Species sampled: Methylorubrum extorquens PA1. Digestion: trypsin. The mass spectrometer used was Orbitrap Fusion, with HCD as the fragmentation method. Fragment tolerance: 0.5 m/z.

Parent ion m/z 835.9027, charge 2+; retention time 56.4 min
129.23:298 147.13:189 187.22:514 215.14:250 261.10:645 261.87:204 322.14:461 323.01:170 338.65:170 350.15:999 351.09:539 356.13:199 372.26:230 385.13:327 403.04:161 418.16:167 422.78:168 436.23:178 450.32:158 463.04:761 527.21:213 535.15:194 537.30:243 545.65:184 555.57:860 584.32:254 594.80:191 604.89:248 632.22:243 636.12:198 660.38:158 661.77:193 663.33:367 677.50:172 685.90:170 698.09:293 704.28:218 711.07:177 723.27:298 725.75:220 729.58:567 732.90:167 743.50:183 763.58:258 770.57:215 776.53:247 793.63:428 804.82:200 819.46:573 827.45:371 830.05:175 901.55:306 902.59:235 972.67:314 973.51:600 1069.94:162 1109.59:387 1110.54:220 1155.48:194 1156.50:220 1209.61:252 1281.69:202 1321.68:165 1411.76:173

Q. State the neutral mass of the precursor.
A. 1669.791 Da, which is the difference m/z − 1.00728 multiplied by 2.

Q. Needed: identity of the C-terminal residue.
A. K (lysine).

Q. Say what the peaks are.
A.
350.15: b2
555.57: y9(2+)
463.04: b3
261.10: y2
322.14: a2
1109.59: y9
972.67: y8
901.55: y7
129.23: y1-H2O
604.89: y10(2+)
537.30: y4
372.26: y3-H2O
1110.54: y9 iso1
770.57: b6
1281.69: b10
147.13: y1
1321.68: y11

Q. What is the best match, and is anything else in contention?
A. WYIVHAYSNFENK
Conf.: secure